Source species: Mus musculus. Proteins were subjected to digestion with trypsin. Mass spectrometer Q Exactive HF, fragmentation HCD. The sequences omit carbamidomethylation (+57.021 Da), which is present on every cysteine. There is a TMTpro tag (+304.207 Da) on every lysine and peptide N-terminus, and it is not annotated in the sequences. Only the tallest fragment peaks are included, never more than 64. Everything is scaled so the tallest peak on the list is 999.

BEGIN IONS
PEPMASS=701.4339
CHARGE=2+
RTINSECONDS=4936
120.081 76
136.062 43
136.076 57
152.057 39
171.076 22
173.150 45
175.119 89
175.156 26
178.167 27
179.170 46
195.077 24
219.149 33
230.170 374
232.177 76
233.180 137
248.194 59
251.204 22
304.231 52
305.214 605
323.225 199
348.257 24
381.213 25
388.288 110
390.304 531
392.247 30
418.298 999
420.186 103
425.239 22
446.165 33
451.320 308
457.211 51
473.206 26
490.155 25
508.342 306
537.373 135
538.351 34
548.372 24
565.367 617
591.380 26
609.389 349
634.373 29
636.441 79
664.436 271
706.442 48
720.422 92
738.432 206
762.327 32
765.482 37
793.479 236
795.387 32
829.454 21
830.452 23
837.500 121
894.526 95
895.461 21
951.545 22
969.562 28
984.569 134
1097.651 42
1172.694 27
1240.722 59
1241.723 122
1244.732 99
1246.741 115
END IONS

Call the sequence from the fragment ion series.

Converting the precursor at m/z 701.4339 (2+) to neutral mass gives 1400.853 Da.

y series, read from the C-terminus, starting from water plus a proton (19.018):
y1 451.320: +432.302 = K(+304.21)
y2 508.342: +57.022 = G
y3 609.389: +101.047 = T
y4 738.432: +129.043 = E
y5 837.500: +99.068 = V
y6 984.569: +147.069 = F
From: last y ion; to: whole peptide (MH+); difference: 417.29 = L/I with the terminal +304.21

b series, reading in from the N-terminus, initial value a proton (1.007):
b1 418.298: +417.291 = L/I with the terminal +304.21
b2 565.367: +147.069 = F
b3 664.436: +99.069 = V
b4 793.479: +129.043 = E
b5 894.526: +101.047 = T
b6 951.545: +57.019 = G
Last b ion to MH+ minus water: 432.30 = K(+304.21)

The peptide matched here is LFVETGK; its mass is calculated as 1400.852 Da. These steps cannot tell L from I.

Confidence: 0.99
What each peak is: 120.081 imm(F); 305.214 whole tag; 390.304 a1; 418.298 b1; 451.320 y1; 508.342 y2; 537.373 a2; 565.367 b2; 591.380 y3-18; 609.389 y3; 636.441 a3; 664.436 b3; 720.422 y4-18; 738.432 y4; 765.482 a4; 793.479 b4; 837.500 y5; 894.526 b5; 951.545 b6; 984.569 y6